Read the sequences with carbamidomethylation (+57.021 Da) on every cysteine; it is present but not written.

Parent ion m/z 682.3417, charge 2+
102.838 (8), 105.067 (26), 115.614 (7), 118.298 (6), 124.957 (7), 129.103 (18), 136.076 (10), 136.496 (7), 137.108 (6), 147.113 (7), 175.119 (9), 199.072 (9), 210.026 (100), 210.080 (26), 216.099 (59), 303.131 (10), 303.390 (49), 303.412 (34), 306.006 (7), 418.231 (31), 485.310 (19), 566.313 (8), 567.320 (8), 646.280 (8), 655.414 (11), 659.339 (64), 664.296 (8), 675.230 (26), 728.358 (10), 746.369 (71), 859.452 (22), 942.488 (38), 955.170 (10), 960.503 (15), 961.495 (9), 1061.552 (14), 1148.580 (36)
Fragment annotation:
| m/z | ion |
|---|---|
| 129.103 | y(1)-18 |
| 147.113 | y(1) |
| 199.072 | b(2)-17 |
| 216.099 | b(2) |
| 303.131 | b(3) |
| 418.231 | y(4) |
| 659.339 | y(7) |
| 728.358 | y(8)-18 |
| 746.369 | y(8) |
| 859.452 | y(9) |
| 942.488 | y(10)-18 |
| 960.503 | y(10) |
| 1061.552 | y(11) |
| 1148.580 | y(12) |
Peptide call: SQSTTISPGSPSSK
Confidence: confident, 99%
Modified residues: none
Precursor error: +4.5 ppm
Explained intensity: 50%
Bond coverage: 8 of 13
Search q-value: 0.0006
From protein: GH19483p (Dmel\CG9581, Q9W5W7)
Protein positions: 32-45
Protein's organism: Drosophila melanogaster
Measured neutral mass: 1362.669 Da
Stretches of unproven order: S1-Q2, P8-S10, P11-S13

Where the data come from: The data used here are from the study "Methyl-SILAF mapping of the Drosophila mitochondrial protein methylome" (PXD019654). Sample source (organism): Drosophila melanogaster. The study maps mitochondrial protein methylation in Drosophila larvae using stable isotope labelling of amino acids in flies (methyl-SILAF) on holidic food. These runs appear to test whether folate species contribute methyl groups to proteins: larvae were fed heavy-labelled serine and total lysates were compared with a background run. The digesting enzyme was trypsin. Fragmentation = HCD.